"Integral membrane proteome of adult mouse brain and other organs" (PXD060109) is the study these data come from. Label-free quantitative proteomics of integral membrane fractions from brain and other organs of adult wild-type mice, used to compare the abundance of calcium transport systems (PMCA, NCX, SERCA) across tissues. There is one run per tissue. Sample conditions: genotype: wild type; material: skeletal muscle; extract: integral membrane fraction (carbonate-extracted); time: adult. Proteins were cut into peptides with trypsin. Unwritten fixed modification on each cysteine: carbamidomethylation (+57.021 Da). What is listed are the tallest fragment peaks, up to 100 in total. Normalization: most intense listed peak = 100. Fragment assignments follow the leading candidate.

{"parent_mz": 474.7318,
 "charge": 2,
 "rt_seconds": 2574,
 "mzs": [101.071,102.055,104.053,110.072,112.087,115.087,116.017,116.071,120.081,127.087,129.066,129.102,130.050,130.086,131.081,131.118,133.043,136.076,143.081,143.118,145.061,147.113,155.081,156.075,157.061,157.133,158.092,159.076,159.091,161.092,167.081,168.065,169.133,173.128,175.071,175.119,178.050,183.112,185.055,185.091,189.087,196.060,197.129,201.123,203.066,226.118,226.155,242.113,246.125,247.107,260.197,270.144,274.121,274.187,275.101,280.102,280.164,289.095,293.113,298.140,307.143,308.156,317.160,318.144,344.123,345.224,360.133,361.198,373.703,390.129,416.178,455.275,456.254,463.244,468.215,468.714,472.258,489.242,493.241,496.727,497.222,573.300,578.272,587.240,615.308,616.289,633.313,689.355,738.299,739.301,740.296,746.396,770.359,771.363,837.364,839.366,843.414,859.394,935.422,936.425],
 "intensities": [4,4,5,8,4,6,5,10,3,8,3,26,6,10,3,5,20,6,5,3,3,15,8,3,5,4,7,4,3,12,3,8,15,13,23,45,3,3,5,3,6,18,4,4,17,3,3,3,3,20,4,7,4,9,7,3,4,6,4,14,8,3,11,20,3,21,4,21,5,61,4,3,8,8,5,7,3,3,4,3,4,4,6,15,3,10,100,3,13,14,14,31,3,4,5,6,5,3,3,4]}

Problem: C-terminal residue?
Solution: Arginine, written R.

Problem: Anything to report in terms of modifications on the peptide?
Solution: No reportable modification.

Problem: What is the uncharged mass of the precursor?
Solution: The neutral mass is 947.449 Da, from (m/z − 1.00728) × 2.

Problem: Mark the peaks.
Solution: 175.119 [y(1) +R], 274.187 [y(2) +V], 345.224 [y(3) +A], 633.313 [y(5) +CQ], 317.160 [y(5)++], 746.396 [y(6) +L], 373.703 [y(6)++], 203.066 [b(2) +DS], 158.092 [y(1)-NH3], 455.275 [y(4)-H2O], 456.254 [y(4)-NH3], 616.289 [y(5)-NH3], 185.055 [b(2)-H2O], 298.140 [b(3)-H2O], 175.071 [a(2)], 360.133 [internal CQA], 101.071 [Imm-Q], 112.087 [Imm-R-NH3], 133.043 [Imm-C(cam)]

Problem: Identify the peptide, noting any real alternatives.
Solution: DSLCQAVR
ID confidence: 0.95
Probable second peptide in the scan: TSIRDPCAGPVCDCKR, charge 4, m/z 473.72; its peaks: 189.087 [b(2)], 463.244 [y(3)], 573.300 [b(5)], 578.272 [y(4)], 738.299 [y(5)], 837.364 [y(6)]